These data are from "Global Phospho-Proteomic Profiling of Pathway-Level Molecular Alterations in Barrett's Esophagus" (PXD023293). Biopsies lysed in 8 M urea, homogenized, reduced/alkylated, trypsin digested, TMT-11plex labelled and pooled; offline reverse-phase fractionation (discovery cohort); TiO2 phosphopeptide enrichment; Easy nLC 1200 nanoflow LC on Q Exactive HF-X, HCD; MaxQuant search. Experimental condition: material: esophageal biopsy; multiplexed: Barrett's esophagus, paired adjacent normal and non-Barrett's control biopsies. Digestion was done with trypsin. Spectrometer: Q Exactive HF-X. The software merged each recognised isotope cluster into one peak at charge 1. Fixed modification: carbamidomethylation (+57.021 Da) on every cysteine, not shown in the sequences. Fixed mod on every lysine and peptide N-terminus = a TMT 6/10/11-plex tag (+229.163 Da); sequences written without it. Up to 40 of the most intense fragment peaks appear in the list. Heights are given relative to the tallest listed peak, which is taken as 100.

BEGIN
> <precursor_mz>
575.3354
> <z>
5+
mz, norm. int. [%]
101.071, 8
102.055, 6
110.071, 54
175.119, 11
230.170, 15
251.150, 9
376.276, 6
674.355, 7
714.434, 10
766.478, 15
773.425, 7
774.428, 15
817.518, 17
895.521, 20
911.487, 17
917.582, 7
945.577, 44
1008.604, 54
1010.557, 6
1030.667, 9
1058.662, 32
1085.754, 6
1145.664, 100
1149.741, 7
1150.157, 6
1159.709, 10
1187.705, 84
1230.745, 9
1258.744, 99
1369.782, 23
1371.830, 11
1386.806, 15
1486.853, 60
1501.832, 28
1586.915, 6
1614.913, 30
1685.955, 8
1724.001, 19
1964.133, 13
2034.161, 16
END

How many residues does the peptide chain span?
The peptide is 18 residues long.

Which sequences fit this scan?
TEKQLEAIDQLHLEYAKR (confidence 99%)

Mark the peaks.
{"101.071": "immonium Q", "102.055": "immonium E", "110.071": "immonium H", "175.119": "y1", "230.170": "cleaved tag", "251.150": "int. LH", "766.478": "y4", "817.518": "b3", "895.521": "y5", "917.582": "a4", "945.577": "b4", "1008.604": "y6", "1030.667": "a5", "1058.662": "b5", "1145.664": "y7", "1159.709": "a6", "1187.705": "b6", "1230.745": "a7", "1258.744": "b7", "1369.782": "y9-NH3", "1371.830": "b8", "1386.806": "y9", "1486.853": "b9", "1501.832": "y10", "1586.915": "a10", "1614.913": "b10", "1685.955": "y12"}

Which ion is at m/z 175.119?
At m/z 175.119: y1, corresponding to the last residue (R), charge 1+.